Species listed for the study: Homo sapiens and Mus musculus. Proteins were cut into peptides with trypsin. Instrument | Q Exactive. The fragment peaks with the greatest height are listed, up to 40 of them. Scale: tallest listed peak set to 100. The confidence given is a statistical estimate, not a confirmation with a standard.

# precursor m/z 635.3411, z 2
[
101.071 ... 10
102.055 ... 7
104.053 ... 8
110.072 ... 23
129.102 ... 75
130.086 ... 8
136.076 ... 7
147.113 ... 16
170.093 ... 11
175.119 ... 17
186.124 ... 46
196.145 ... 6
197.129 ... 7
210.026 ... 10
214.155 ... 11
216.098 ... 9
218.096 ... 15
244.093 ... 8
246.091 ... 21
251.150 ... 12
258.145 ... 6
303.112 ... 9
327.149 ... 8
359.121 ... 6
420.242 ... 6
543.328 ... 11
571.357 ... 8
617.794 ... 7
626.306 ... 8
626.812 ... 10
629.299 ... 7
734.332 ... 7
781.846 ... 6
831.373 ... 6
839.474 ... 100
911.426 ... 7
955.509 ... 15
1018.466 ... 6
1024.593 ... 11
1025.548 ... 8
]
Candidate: NMGKPAQPALSR (90%)
Modifications: none
Theoretical neutral mass: 1268.6659 Da
Precursor mass error: +1.3 ppm
Share of listed intensity explained: 36%
Bonds covered: 5 of 11
Protein: RNA cytidine acetyltransferase (NAT10, Q9H0A0)
Species: Homo sapiens
Observed mass: 1268.668 Da
Fragment assignments: 101.071 -> immonium Q, 104.053 -> immonium M, 175.119 -> y1, 218.096 -> a2, 246.091 -> b2, 303.112 -> b3, 420.242 -> y8++, 543.328 -> y5, 839.474 -> y8, 1024.593 -> y10